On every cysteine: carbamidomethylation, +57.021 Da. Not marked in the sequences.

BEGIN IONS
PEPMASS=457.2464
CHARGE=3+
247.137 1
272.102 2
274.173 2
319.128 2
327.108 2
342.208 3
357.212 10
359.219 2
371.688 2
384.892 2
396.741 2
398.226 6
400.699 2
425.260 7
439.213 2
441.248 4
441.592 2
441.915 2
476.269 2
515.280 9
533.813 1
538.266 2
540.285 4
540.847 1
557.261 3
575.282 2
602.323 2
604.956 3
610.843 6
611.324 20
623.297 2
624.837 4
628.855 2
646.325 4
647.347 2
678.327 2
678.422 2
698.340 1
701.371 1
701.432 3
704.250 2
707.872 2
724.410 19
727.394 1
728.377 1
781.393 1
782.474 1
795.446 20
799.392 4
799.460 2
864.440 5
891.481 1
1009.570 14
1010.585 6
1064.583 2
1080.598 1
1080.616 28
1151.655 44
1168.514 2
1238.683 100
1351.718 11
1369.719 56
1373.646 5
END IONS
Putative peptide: MSAAK[hydroxyisobutyryl]AIADHIR
Estimated probability: 90%
Next best: none in contention
Modifications: hydroxyisobutyrylation on K5
Monoisotopic mass: 1368.7184 Da
Precursor mass error: -0.7 ppm
Intensity explained: 74%
Cleavages seen: 9 of 11
Protein: Malate dehydrogenase, cytoplasmic (Mdh1, P14152)
Precursor neutral mass: 1368.717 Da
Termini: one end was not made by the enzyme
Stretches of unproven order: H10-R12
Fragment assignments:
m/z 272.102: b3-H2O+
m/z 357.212: int. AAK[hydroxyisobutyryl]
m/z 371.688: b7-NH3++
m/z 398.226: y7++
m/z 425.260: y3+
m/z 540.285: y4+
m/z 575.282: b5+
m/z 610.843: y11-H2O++
m/z 611.324: y5+
m/z 646.325: b6+
m/z 724.410: y6+
m/z 795.446: y7+
m/z 1009.570: y8+
m/z 1080.616: y9+
m/z 1151.655: y10+
m/z 1238.683: y11+
m/z 1369.719: parent+

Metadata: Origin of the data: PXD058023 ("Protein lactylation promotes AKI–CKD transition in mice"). The analysed material came from Mus musculus. Recorded for this sample: material: kidney. Digested with trypsin. For these measurements the instrument was timsTOF Pro. Charge deconvolution was applied to those fragments whose charge was readable.